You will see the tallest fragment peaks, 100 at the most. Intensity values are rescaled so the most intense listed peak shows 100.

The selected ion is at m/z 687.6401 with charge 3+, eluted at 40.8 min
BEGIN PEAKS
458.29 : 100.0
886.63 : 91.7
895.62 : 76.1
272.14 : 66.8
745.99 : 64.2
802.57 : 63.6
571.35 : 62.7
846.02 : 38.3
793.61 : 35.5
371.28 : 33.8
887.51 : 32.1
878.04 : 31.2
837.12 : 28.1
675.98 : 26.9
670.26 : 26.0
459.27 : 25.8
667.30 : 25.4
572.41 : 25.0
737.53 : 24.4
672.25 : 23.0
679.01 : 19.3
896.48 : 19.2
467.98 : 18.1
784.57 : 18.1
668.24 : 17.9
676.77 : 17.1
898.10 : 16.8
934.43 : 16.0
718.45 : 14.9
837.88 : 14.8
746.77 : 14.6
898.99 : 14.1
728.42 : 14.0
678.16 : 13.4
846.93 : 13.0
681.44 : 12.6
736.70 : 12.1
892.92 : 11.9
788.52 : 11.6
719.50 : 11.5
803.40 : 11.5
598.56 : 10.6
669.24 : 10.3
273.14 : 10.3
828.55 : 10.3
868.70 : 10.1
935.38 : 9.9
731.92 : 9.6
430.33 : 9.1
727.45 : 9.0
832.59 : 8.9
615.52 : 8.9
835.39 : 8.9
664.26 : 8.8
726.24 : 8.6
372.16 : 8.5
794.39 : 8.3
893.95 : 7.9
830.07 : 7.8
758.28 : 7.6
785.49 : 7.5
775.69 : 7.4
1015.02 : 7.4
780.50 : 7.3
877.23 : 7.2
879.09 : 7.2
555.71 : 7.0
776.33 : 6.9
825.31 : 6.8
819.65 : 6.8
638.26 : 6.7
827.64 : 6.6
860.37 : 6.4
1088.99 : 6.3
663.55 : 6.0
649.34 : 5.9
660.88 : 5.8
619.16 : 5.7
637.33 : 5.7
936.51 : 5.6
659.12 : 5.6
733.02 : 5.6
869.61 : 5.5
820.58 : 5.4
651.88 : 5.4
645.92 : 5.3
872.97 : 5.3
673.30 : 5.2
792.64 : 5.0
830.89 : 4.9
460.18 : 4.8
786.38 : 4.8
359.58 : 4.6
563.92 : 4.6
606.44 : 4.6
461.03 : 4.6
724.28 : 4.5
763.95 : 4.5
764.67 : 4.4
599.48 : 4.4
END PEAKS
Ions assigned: 272.14 [y2 +PR]; 371.28 [y3 +V]; 458.29 [y4 +S]; 571.35 [y5 +L]; 718.45 [y6 +F]; 832.59 [y7 +N]; 637.33 [b5]; 724.28 [b6 +S]; 825.31 [b7 +T]; 615.52 [b11^2]; 672.25 [b12^2 +N]; 745.99 [b13^2 +F]; 802.57 [b14^2 +L]; 846.02 [b15^2 +S]; 895.62 [b16^2 +V]; 793.61 [b14-18^2]; 886.63 [b16-18^2]; 372.16 [y3 iso1]; 459.27 [y4 iso1]; 572.41 [y5 iso1]
Best candidate: DDKYDSTSDDSNFLSVPR, 99%
Molecular formula: C86H129N23O36
Calculated monoisotopic mass: 2059.8971 Da
Cleavages seen: 9 of 17
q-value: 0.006
From protein: Isthmin-1 (Ism1, A2ATD1)
Observed mass: 2059.898 Da
Termini: one end was not made by the enzyme
Order taken from the database: D1-D5, S8-S11, P17-R18

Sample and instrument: The material is from Mus musculus. The sample: material: purified recombinant protein (ISM1-His); genotype: recombinant His-tagged Ism1; method: LC-MS, 6220 time-of-flight. Protease for the digest: trypsin. Fragmentation by CID. The fragment scans are low resolution (about ±0.5 m/z).